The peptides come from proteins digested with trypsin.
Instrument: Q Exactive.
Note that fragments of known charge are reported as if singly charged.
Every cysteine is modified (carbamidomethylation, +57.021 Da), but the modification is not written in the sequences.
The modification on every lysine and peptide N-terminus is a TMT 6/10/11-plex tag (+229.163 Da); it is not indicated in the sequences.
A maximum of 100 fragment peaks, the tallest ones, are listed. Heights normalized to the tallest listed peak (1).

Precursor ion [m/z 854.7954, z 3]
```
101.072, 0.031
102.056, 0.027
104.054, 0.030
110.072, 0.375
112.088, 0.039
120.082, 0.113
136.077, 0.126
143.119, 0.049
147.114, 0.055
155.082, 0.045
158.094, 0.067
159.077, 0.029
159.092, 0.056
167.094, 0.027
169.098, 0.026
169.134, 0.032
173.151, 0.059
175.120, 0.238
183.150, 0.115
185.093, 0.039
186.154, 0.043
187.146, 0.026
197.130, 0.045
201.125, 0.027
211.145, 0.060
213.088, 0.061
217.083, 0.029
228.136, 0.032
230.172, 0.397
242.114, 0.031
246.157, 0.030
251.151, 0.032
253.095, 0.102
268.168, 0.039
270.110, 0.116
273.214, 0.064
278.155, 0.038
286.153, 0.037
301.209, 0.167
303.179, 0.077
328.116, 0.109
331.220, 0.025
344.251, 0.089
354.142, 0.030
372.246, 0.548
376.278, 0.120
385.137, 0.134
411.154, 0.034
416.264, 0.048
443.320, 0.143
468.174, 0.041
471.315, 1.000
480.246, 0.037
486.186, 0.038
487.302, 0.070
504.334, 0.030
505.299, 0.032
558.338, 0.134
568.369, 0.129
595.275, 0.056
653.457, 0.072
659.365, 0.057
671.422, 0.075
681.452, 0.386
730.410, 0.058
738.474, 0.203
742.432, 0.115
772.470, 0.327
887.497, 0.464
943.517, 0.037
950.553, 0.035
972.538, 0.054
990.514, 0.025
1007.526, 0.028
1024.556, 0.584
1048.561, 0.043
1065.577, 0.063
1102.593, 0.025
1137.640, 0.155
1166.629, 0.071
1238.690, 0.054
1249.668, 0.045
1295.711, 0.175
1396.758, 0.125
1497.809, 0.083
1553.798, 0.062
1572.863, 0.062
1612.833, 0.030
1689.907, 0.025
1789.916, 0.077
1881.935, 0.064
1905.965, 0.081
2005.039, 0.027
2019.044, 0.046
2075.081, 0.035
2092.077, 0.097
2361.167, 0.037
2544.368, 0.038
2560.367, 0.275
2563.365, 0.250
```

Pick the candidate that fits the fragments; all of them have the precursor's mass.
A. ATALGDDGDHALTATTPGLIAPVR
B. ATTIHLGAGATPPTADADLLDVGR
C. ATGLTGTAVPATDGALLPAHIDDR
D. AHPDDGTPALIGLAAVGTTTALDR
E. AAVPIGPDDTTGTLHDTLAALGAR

E (AAVPIGPDDTTGTLHDTLAALGAR). Matched b and y fragment ions: 3 for A, 2 for B, 2 for C, 4 for D and 28 for E.

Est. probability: 99%
Peaks accounted for: [(175.120, "y1"), (246.157, "y2"), (303.179, "y3"), (416.264, "y4"), (487.302, "y5"), (558.338, "y6"), (671.422, "y7"), (772.470, "y8"), (887.497, "y9"), (1024.556, "y10"), (1137.640, "y11"), (1238.690, "y12"), (1295.711, "y13"), (1396.758, "y14"), (1497.809, "y15"), (1612.833, "y16"), (1881.935, "y19"), (2092.077, "y21"), (301.209, "b1"), (372.246, "b2"), (471.315, "b3"), (568.369, "b4"), (681.452, "b5"), (738.474, "b6"), (950.553, "b8"), (1065.577, "b9"), (1166.629, "b10"), (2005.039, "b18"), (158.094, "y1-NH3"), (286.153, "y3-NH3"), (1007.526, "y10-NH3"), (1249.668, "b11-H2O"), (273.214, "a1"), (344.251, "a2"), (443.320, "a3"), (653.457, "a5"), (155.082, "GP internal"), (159.077, "TG internal"), (169.134, "VP-CO internal"), (183.150, "PI-CO internal"), (185.093, "PD-CO internal"), (197.130, "VP internal"), (211.145, "PI internal"), (213.088, "PD internal"), (217.083, "DT internal"), (251.151, "LH internal"), (253.095, "HD internal"), (268.168, "AVP internal"), (270.110, "GPD internal"), (328.116, "PDD internal"), (354.142, "HDT internal"), (385.137, "GPDD internal"), (480.246, "PIGPD internal"), (595.275, "PIGPDD internal"), (110.072, "imm. H"), (112.088, "imm. R-NH3"), (230.172, "intact tag")]